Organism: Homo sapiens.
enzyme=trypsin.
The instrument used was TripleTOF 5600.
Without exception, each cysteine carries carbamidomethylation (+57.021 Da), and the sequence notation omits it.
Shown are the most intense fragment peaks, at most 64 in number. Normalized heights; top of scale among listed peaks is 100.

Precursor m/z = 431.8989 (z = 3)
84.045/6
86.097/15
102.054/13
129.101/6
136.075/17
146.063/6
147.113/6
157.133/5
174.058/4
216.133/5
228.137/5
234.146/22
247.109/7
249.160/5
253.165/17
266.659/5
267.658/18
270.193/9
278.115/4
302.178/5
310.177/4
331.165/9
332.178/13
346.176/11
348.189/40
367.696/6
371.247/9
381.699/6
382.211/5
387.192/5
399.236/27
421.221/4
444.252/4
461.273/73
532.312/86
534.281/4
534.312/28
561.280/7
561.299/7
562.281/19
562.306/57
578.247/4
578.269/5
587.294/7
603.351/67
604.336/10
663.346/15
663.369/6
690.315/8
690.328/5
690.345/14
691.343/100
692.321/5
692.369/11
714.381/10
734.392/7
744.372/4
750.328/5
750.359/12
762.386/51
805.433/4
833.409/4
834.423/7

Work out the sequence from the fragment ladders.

The 3+ precursor ion, m/z 431.8989, has neutral mass 1292.675 Da.

y ladder from the C-terminus, baseline water + proton = 19.018:
y1 147.113: +128.095 = K
y2 234.146: +87.033 = S
y3 348.189: +114.043 = N
y4 461.273: +113.084 = L/I
y5 532.312: +71.039 = A
y6 603.351: +71.039 = A
Subtracting the last y ion from MH+: 690.33 = a gap, left open

The b ladder begins at 1.007 (a proton) and is read from the N-terminus:
b2 270.193: +269.186 = possibly L/I + R
b3 399.236: +129.043 = E
b4 562.306: +163.070 = Y
b5 691.343: +129.037 = E
b6 762.386: +71.043 = A
b7 833.409: +71.023 = A

Together the steps give [gap 269.186]EYEAALNSK, with each open stretch written as its mass. L is written for L/I.

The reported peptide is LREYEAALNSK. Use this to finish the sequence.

- LR: calculated 269.185, observed 269.186
The peptide's calculated mass is 1292.672 Da.

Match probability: 99%
Annotated peaks: 84.045 E-H2O immonium, 86.097 L/I immonium, 102.054 E immonium, 129.101 y1-H2O, 136.075 Y immonium, 147.113 y1, 216.133 y2-H2O, 228.137 int LN, 234.146 y2, 253.165 b2-NH3, 266.659 y5(2+), 270.193 b2, 302.178 y6(2+), 331.165 y3-NH3, 346.176 b5(2+), 348.189 y3, 371.247 a3, 381.699 b6(2+), 382.211 b3-NH3, 399.236 b3, 444.252 y4-NH3, 461.273 y4, 532.312 y5, 562.306 b4, 603.351 y6, 663.346 a5, 691.343 b5, 714.381 y7-H2O, 744.372 b6-H2O, 762.386 b6, 833.409 b7